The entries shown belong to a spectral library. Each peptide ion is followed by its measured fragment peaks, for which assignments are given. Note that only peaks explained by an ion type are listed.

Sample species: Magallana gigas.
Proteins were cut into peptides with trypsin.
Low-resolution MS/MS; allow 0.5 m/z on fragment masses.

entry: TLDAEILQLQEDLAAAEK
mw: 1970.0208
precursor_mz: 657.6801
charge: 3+
m_z: [643.4, 777.7, 884.5, 846.5, 717.5, 608.5, 544.4, 418.2, 742.2, 848.7, 628.1, 974.5, 489.3, 756.5, 499.5, 644.3, 487.8, 847.5, 1087.6, 885.6, 530.3, 512.3, 866.5, 721.6, 757.7]
i: [100, 99, 97, 95, 86, 71, 70, 62, 59, 53, 51, 51, 45, 44, 44, 43, 41, 39, 35, 35, 33, 30, 29, 28, 25]
ann: ["b6", "b14²⁺", "b8", "y8", "y7", "y11²⁺", "y10²⁺", "y4", "b13²⁺", "b16²⁺", "b11²⁺", "y9", "y5", "b7", "b9²⁺", "b6+i", "y9²⁺", "y8+i", "y10", "b8+i", "b5", "b5-H2O", "b8-H2O", "y13²⁺", "b7+i"]
Match probability: 99%

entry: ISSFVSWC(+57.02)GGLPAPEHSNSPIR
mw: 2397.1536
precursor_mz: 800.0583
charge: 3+
m_z: [933.2, 603.0, 889.7, 727.7, 716.6, 982.7, 1099.8, 788.2, 519.0, 1056.4, 1143.3, 659.6, 1204.7, 688.2, 534.4, 721.5, 1205.7, 1036.6, 1194.7, 673.4, 1037.7, 506.3, 1195.6, 535.5]
i: [100, 38, 34, 26, 23, 23, 21, 19, 13, 8, 7, 7, 6, 5, 5, 3, 3, 3, 3, 3, 3, 2, 2, 1]
ann: ["y17²⁺", "y11²⁺", "y16²⁺", "y20-H2O³⁺ or y20-NH3³⁺", "y14²⁺", "y18²⁺", "y20²⁺", "y15-NH3²⁺", "y9²⁺", "y19²⁺ or b20²⁺", "y21²⁺", "y12²⁺", "y11", "y13²⁺", "b5", "b14-H2O²⁺", "y11+i", "y9", "b11", "y6", "y9+i", "a5", "b11+i", "b5+i"]
Match probability: 99%

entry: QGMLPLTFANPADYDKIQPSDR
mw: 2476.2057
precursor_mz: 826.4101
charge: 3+
m_z: [1024.7, 683.6, 919.7, 869.2, 1081.2, 795.6, 474.3, 760.1, 976.2, 1146.8, 317.3, 715.5, 412.3, 1055.6, 422.4, 430.3, 1121.6, 1122.5]
i: [100, 35, 14, 13, 12, 9, 7, 7, 6, 5, 4, 4, 4, 4, 3, 2, 2, 2]
ann: ["y18²⁺", "y18³⁺", "y16²⁺", "y15²⁺", "y19²⁺", "y14²⁺", "y4", "y13²⁺", "y17²⁺", "y20²⁺", "b3", "y6", "b4-H2O", "b10-H2O", "y7²⁺", "b4", "y9", "y9+i"]
Match probability: 99%

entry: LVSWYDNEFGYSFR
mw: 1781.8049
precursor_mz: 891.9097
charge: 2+
m_z: [776.5, 1134.5, 1297.6, 629.4, 785.9, 409.3, 1135.5, 1019.5, 1298.6, 777.4, 742.5, 1570.7, 572.3, 905.5, 630.4, 649.4, 1374.6, 764.4, 1020.4, 1571.7, 1483.7, 1211.6, 1357.6]
i: [100, 93, 92, 72, 67, 51, 51, 46, 45, 39, 38, 33, 32, 24, 22, 21, 20, 19, 18, 17, 15, 14, 14]
ann: ["y6", "y9", "y10", "y5", "y12²⁺", "y3", "y9+i", "y8", "y10+i", "y6+i", "y11²⁺", "y12", "y4", "y7", "y5+i", "b5", "b11", "b6", "y8+i", "y12+i", "y11", "b10", "b11-NH3"]
Match probability: 99%

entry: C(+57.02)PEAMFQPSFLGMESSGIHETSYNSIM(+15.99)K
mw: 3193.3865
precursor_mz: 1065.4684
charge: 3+
m_z: [1166.4, 1303.9, 1230.4, 1369.4, 864.4, 1404.9, 1221.5, 865.4, 589.3, 736.4, 387.2, 1048.5, 1225.6, 1049.4, 849.9, 1226.7, 959.4, 458.2, 1088.6, 590.5, 785.4, 1089.6]
i: [100, 38, 23, 20, 19, 13, 12, 7, 7, 6, 6, 6, 4, 4, 4, 4, 4, 3, 3, 3, 3, 2]
ann: ["y21²⁺", "y23²⁺", "y22²⁺", "y24²⁺", "b7", "y25²⁺", "y22-H2O²⁺ or y22-NH3²⁺", "b7+i", "b5", "b6", "b3", "b9", "y10", "b9+i", "y15²⁺", "y10+i", "y8", "b4", "y9", "b5+i", "y14²⁺", "y9+i"]
Match probability: 99%